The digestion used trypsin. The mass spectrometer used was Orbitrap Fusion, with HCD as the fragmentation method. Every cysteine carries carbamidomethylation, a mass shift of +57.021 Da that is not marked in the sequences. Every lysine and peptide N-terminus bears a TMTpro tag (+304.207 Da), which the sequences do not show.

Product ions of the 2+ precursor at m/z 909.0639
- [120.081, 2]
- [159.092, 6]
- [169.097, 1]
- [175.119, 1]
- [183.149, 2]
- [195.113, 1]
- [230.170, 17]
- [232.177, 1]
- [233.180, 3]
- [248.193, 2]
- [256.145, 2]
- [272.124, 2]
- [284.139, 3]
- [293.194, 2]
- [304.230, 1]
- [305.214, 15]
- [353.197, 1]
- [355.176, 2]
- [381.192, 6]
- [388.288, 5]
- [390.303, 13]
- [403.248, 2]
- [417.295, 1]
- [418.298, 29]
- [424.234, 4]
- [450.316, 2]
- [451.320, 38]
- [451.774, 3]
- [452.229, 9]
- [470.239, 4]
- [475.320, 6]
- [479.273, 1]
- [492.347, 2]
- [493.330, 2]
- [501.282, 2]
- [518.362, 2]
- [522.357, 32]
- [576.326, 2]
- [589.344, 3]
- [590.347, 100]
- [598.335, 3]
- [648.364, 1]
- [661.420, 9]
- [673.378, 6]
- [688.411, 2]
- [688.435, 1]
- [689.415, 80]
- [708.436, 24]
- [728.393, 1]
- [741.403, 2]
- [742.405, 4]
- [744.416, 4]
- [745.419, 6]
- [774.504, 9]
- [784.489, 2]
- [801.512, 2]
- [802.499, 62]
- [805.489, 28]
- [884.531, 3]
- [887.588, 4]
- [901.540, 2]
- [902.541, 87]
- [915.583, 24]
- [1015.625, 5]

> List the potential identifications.
LGDVILPPWAK
Est. probability: 0.99
Other possibilities: -

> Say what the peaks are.
451.320 [y1] | 522.357 [y2] | 708.436 [y3] | 805.489 [y4] | 902.541 [y5] | 451.774 [y5²⁺] | 1015.625 [y6] | 418.298 [b1] | 475.320 [b2] | 590.347 [b3] | 689.415 [b4] | 802.499 [b5] | 915.583 [b6] | 784.489 [b5-H2O] | 390.303 [a1] | 661.420 [a4] | 774.504 [a5] | 887.588 [a6] | 195.113 [int(PP)] | 256.145 [int(PW-CO)] | 272.124 [int(GDV)] | 284.139 [int(PW)] | 355.176 [int(PWA)] | 381.192 [int(PPW)] | 452.229 [int(PPWA)] | 159.092 [immonium W] | 305.214 [cleaved tag]

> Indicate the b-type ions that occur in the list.
b1, b2, b3, b4, b5 and b6.